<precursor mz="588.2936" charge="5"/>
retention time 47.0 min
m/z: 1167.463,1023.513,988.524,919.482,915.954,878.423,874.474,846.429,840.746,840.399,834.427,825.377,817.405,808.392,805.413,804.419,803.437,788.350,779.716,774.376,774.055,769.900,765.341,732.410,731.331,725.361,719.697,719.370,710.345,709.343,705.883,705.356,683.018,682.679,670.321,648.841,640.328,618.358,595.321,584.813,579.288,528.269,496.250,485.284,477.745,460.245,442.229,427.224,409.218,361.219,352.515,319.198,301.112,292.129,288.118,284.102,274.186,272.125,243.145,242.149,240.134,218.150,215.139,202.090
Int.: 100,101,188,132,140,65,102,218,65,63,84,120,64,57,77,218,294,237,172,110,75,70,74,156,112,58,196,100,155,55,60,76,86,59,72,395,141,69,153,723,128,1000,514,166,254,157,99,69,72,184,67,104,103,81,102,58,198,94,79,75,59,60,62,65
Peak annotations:
528.269: y10++
584.813: y11++
648.841: y12++
477.745: y9++
846.429: y22+++
274.186: y2
361.219: y3
779.716: y20+++
640.328: y12-NH3++
915.954: y16++
288.118: int(AES)
1023.513: y18++
442.229: y8++
272.125: b3
683.018: y18+++ iso1
834.427: y15++
292.129: int(YQ)
242.149: int(LQ)
670.321: y6
769.900: y14++
352.515: y10+++
817.405: y21+++
215.139: int(IT)
682.679: y18+++
725.361: y19+++
Putative peptide: AEAESLYQSKYEELQITAGRHGDSVR
How sure: 0.99
Modifications: none
Molecular formula: C125H197N37O45
Theoretical neutral mass: 2936.4264 Da
Precursor mass error: +1.8 ppm
Matched intensity: 49%
Cleavages seen: 17 of 25
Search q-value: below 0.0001
Protein: Keratin, type II cytoskeletal 1 (KRT1, P04264)
Organism: Homo sapiens
Precursor neutral mass: 2936.432 Da
Order taken from the database: A1-A3, S9-K10, E13-L14, G19-R20, H21-D23, V25-R26

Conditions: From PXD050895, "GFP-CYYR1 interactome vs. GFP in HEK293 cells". The sample was obtained from Homo sapiens. Enzymatic digestion was performed using trypsin. Instrument: Q Exactive HF-X, HCD.